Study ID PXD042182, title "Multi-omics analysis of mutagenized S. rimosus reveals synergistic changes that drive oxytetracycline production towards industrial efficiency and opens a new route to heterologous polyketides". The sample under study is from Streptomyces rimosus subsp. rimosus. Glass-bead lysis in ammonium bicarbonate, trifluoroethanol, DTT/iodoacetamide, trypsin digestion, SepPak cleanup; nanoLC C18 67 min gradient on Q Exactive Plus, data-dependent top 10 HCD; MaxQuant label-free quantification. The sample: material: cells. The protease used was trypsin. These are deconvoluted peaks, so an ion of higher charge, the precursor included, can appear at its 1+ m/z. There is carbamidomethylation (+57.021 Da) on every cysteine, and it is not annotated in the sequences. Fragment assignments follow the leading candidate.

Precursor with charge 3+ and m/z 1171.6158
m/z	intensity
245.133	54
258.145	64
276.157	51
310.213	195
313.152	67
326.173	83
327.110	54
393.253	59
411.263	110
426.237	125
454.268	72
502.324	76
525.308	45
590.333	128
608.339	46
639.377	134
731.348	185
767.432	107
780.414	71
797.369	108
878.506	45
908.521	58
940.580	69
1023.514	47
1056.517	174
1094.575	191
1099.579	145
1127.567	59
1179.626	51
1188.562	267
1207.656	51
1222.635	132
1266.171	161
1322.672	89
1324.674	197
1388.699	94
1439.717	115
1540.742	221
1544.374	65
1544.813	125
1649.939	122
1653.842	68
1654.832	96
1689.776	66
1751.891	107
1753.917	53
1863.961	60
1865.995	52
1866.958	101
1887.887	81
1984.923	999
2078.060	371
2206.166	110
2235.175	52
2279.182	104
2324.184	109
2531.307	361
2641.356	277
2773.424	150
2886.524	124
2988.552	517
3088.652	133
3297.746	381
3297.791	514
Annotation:
| m/z | ion |
|---|---|
| 276.157 | y2 |
| 502.324 | y4 |
| 780.414 | y6 |
| 908.521 | y7 |
| 1094.575 | y9 |
| 1324.674 | y11 |
| 1439.717 | y12 |
| 1540.742 | y13 |
| 1653.842 | y14 |
| 1865.995 | y16 |
| 2078.060 | y18 |
| 2206.166 | y19 |
| 2531.307 | y22 |
| 1266.171 | y22++ |
| 2988.552 | y26 |
| 3297.746 | y29 |
| 313.152 | b3 |
| 426.237 | b4 |
| 525.308 | b5 |
| 258.145 | y2-H2O |
| 2641.356 | y23-H2O |
| 608.339 | b6-H2O |
| 310.213 | internal-PIV |
| 326.173 | internal-PVE |
| 411.263 | internal-PIVT |
| 454.268 | internal-PVEK |
| 639.377 | internal-PIVTLD |
| 1654.832 | y14 isotope |
Assignment: SQPIVTLDQPVEKPDLVLTDTEGEKYDLIEK
ID confidence: very high, 99%
Alternative assignments: n/a
PTMs: none
Chemical formula: C156H254N36O55
Monoisotopic mass: 3511.8185 Da
Precursor error: +2.0 ppm
Intensity explained: 47%
Source protein: SCO1/SenC (SRIMR7_19125, A0ABY3Z415)
Species: Streptomyces rimosus
Measured neutral mass: 3511.826 Da
Stretches of unproven order: S1-Q2, T6-Q9, P10-E12, P14-D15, L16-V17, T21-E22, G23-E24, Y26-D27, E30-K31